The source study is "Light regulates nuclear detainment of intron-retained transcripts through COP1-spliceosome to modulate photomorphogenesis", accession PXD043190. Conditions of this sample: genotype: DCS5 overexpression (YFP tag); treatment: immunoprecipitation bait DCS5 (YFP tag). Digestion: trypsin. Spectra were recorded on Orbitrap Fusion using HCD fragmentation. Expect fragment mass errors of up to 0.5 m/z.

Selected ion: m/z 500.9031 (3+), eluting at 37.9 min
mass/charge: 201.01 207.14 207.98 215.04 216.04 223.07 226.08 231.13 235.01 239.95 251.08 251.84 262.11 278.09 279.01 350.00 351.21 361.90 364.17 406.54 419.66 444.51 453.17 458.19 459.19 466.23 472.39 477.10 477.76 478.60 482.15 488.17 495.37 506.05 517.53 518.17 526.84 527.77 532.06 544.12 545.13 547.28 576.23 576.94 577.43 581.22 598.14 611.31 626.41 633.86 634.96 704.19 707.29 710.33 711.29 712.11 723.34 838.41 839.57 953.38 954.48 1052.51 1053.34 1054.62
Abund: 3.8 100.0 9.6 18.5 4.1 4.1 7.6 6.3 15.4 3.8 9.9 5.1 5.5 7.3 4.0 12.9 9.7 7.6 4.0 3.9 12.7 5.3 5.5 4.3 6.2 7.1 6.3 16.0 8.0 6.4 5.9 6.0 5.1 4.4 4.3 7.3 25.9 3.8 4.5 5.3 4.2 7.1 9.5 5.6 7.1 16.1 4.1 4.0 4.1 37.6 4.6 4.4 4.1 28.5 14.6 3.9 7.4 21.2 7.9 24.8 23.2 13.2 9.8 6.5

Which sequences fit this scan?
SFDVVDKEDYQR
Probability correct: 0.99

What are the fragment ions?
  466.23 y(3)
  581.22 y(4)
  710.33 y(5)
  838.41 y(6)
  419.66 y(6) 2+
  953.38 y(7)
  477.10 y(7) 2+
  1052.51 y(8)
  526.84 y(8) 2+
  576.23 y(9) 2+
  633.86 y(10) 2+
  707.29 y(11) 2+
  235.01 b(2)
  350.00 b(3)
  207.14 a(2)
  711.29 y(5) M+1
  839.57 y(6) M+1
  1053.34 y(8) M+1